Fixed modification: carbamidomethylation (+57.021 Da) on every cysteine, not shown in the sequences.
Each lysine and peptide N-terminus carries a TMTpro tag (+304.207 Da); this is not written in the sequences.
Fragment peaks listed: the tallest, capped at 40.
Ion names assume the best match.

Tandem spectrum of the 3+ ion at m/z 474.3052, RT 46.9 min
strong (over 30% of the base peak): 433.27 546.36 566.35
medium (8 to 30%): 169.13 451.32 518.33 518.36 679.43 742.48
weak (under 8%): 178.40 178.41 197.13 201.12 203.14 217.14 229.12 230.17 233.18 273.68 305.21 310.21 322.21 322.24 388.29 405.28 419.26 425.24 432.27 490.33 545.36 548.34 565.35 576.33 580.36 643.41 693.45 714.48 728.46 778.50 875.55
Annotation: 169.13 PV-CO internal | 197.13 PV internal | 201.12 LD-CO internal | 229.12 LD internal | 305.21 tag ion | 310.21 LPV internal | 405.28 a(1) | 425.24 PVLD internal | 433.27 b(1) | 451.32 y(1) | 518.36 a(2) | 546.36 b(2) | 548.34 y(2)-H2O | 566.35 y(2) | 643.41 b(3) | 679.43 y(3) | 714.48 a(4) | 742.48 b(4) | 778.50 y(4) | 875.55 y(5)
Candidate: QLPVLDK - confident, 99%
Calculated mass: 1419.8946 Da | Intensity explained: 86% | Bonds covered: 6 of 6 | Residues the ladder does not order: none

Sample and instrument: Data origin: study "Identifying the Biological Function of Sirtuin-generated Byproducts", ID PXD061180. Species of origin: Homo sapiens. Experimental condition: strain: HCT116; material: cell lysate; extract: soluble fraction after 48-58 °C heat gradient; multiplexed treatments: water control, O-acetyl-ADP-ribose, ADP-ribose, nicotinamide, NAD, AMP (1 mM each). Digest: trypsin. Spectra were recorded on Orbitrap Fusion Lumos using HCD fragmentation.